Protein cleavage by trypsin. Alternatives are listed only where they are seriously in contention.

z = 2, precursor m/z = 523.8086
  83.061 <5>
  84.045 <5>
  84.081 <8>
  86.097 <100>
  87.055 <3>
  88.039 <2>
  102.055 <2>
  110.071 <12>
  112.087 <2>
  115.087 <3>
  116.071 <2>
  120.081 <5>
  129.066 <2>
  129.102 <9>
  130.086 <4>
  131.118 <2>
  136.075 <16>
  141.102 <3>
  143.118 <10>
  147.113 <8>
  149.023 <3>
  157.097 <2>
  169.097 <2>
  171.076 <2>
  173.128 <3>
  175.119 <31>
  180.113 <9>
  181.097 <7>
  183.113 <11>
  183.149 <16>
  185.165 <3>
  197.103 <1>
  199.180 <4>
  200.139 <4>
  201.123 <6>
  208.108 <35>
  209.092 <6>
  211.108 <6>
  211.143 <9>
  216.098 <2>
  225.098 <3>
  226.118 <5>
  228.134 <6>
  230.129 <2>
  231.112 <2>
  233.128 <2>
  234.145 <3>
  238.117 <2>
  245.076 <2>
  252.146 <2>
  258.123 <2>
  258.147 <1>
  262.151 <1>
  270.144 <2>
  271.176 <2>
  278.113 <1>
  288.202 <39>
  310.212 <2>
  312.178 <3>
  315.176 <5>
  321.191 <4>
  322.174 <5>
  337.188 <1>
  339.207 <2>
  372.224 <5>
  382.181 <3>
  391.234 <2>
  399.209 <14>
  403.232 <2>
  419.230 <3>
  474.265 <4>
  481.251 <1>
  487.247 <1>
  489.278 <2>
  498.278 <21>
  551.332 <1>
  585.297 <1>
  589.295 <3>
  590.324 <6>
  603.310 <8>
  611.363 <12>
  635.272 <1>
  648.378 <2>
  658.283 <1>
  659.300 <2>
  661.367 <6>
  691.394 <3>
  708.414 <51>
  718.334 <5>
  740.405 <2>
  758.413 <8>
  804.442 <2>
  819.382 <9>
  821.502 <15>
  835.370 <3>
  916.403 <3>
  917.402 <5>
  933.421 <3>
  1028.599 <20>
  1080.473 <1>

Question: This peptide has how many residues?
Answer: Number of residues: 9.

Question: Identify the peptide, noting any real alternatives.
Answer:
1. QPLPLVSHR 99%

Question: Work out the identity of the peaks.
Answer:
  84.045 imm. Q-NH3
  86.097 imm. L/I
  110.071 imm. H
  112.087 imm. R-NH3
  175.119 y1
  183.149 int(PL-CO)
  197.103 int(SH-CO)
  208.108 b2-H2O
  209.092 b2-NH3
  211.143 int(PL)
  225.098 int(SH)
  226.118 b2
  310.212 int(PLV)
  312.178 y2
  321.191 b3-H2O
  322.174 b3-NH3
  339.207 b3
  382.181 y3-NH3
  399.209 y3
  419.230 b4-NH3
  481.251 y4-NH3
  498.278 y4
  611.363 y5
  691.394 y6-NH3
  708.414 y6
  821.502 y7

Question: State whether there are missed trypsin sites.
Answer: None.

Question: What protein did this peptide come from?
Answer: MICOS complex subunit MIC10 (c797_g1_i2, A0A146MGH5), residues 69 to 77 (shared; other genes: 1).

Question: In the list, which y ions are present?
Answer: y1, y2, y3, y4, y5, y6 and y7.

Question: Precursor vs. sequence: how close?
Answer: By calculation the m/z is 523.8089, which means an error of -0.6 ppm.